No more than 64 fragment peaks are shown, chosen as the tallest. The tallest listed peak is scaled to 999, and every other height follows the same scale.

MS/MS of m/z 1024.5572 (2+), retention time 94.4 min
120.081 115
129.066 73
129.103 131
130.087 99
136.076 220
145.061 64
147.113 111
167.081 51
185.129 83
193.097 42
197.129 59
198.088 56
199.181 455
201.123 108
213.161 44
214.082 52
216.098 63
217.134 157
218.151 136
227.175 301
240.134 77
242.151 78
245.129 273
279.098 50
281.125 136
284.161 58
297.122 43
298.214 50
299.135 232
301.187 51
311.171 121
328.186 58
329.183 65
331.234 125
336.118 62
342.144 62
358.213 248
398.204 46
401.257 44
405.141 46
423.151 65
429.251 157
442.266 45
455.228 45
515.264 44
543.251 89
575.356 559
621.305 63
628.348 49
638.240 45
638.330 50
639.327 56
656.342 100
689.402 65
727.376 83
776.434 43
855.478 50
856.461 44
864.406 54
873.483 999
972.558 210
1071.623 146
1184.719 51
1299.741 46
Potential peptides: {"LLAGSSGYDIVVPSNPFLAK": 0.99}
PTMs: none; Elemental formula: C95H150N22O28; Calculated mass: 2047.0990 Da; Share of listed intensity explained: 85%; Measured neutral mass: 2047.100 Da
Identified fragments:
120.081 115 imm. F
129.066 73 int AG
129.103 131 y1-H2O+
130.087 99 y1-NH3+
136.076 220 imm. Y
145.061 64 int GS
147.113 111 y1+
167.081 51 ?
185.129 83 int LA
193.097 42 ?
197.129 59 int VP
198.088 56 int AGS-H2O
199.181 455 a2+
201.123 108 y2-NH3+
213.161 44 int IV
214.082 52 ?
216.098 63 int AGS
217.134 157 int PF-CO
218.151 136 y2+
227.175 301 b2+
240.134 77 ?
242.151 78 int LAG
245.129 273 int PF
279.098 50 int YD
281.125 136 int PSN-H2O
284.161 58 int VPS
297.122 43 ?
298.214 50 b3+
299.135 232 int PSN
301.187 51 ?
311.171 121 ?
328.186 58 int DIV
329.183 65 int LAGS
331.234 125 y3+
336.118 62 int GYD
342.144 62 ?
358.213 248 int PFL
398.204 46 int VPSN
401.257 44 ?
405.141 46 ?
423.151 65 int SGYD
429.251 157 int PFLA
442.266 45 b5+
455.228 45 ?
515.264 44 ?
543.251 89 ?
575.356 559 y5+
621.305 63 ?
628.348 49 ?
638.240 45 ?
638.330 50 ?
639.327 56 ?
656.342 100 int PSNPFL
689.402 65 y6+
727.376 83 ?
776.434 43 y7+
855.478 50 y8-H2O+
856.461 44 y8-NH3+
864.406 54 b9+
873.483 999 y8+
972.558 210 y9+
1071.623 146 y10+
1184.719 51 y11+
1299.741 46 y12+

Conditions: Organisms in this study: Aeromonas bestiarum and Aeromonas rivuli. Cell pellets were lysed with beads and sonication; proteins from cells or supernatant were TCA precipitated, reduced, alkylated and trypsin digested, then HLB desalted. NanoLC C18 with a 240 min gradient on a Q Exactive Plus, DDA top10 HCD, duplicate injections. The sample: strain: DSM 13956; material: culture supernatant (secretome); medium: M9 minimal medium with amorphous chitin 0.5 g/L. The protein sample was treated with trypsin for digestion. Fragmentation = HCD.